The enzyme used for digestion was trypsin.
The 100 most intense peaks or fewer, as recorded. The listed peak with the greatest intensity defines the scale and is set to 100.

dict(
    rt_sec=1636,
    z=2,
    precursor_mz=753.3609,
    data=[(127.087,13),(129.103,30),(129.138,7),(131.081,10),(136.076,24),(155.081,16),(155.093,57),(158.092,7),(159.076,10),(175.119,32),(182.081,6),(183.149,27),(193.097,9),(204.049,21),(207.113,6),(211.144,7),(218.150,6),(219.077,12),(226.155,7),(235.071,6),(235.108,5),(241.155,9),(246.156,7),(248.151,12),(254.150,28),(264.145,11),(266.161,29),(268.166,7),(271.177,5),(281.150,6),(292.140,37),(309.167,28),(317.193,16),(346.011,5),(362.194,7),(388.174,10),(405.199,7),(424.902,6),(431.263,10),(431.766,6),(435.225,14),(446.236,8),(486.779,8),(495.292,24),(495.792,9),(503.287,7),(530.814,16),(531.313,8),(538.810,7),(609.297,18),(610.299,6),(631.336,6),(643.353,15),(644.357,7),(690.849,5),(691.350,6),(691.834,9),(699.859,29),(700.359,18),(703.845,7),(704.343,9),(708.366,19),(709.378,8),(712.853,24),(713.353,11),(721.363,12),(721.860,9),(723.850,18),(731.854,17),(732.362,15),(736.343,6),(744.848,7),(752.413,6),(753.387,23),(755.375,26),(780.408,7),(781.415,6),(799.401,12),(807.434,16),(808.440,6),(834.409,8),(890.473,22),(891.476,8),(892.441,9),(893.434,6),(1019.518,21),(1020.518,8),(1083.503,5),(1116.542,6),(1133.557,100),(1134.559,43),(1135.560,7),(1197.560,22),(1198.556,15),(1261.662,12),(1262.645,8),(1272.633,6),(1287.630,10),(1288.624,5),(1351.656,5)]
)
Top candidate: HK[Carbamyl]NEM[Oxidation]VVYEAAR
Confidence: very likely, 85%
Molecular formula: C63H100N20O21S | Theoretical neutral mass: 1504.7093 Da | Share of listed intensity explained: 37% | From protein: Coatomer subunit gamma (PTSG_11077, F2US27) | Taxon: Salpingoeca rosetta | Order taken from the database: H1-K2, N3-M5
Assignments:
* 136.076 = immonium Y
* 158.092 = y1-NH3
* 175.119 = y1
* 246.156 = y2
* 292.140 = b2-NH3
* 309.167 = b2
* 317.193 = y3
* 405.199 = b3-H2O
* 446.236 = y4
* 609.297 = y5
* 610.299 = y5 M+1
* 708.366 = y6
* 721.363 = prec-CH4SO++
* 721.860 = prec-CH4SO++ M+1
* 744.848 = prec-NH3++
* 807.434 = y7
* 808.440 = y7 M+1
* 890.473 = y8-CH4SO
* 891.476 = y8-CH4SO M+1
* 1019.518 = y9-CH4SO
* 1020.518 = y9-CH4SO M+1
* 1133.557 = y10-CH4SO
* 1134.559 = y10-CH4SO M+1
* 1135.560 = y10-CH4SO M+2
* 1197.560 = y10
* 1198.556 = y10 M+1